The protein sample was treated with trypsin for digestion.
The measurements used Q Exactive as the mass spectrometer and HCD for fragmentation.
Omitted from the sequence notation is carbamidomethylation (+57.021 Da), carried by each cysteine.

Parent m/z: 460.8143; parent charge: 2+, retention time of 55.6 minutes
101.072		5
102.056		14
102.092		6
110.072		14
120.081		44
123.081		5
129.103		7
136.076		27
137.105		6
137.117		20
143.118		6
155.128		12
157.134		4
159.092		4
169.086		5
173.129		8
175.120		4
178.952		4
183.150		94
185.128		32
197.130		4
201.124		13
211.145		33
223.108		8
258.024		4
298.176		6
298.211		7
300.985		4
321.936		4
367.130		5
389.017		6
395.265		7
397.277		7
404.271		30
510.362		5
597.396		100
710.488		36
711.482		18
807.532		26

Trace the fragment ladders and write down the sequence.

Precursor (2+) at m/z 460.8143: neutral mass 919.614 Da.

y series, C-terminal end first, starting from the mass of water plus a proton (19.018):
y1 185.128: +166.110 = R(+10.01)
y2 298.211: +113.083 = L/I
y3 397.277: +99.066 = V
y4 510.362: +113.085 = L/I
y5 597.396: +87.034 = S
y6 710.488: +113.092 = L/I
y7 807.532: +97.044 = P
The last y ion falls 113.09 short of MH+, which corresponds to L/I

Assigned peptide IPISLVLR[Label:13C(6)15N(4)], theoretical mass 919.609 Da. The steps do not tell L from I, so the letters chosen there are not shown by the ladders.

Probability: 0.99
Assignments: [(173.129, "int(IS-CO)"), (183.150, "a2"), (185.128, "y1"), (201.124, "int(IS)"), (211.145, "b2"), (298.176, "int(PIS)"), (298.211, "y2"), (395.265, "y7-H2O^2"), (397.277, "y3"), (404.271, "y7^2"), (510.362, "y4"), (597.396, "y5"), (710.488, "y6"), (807.532, "y7")]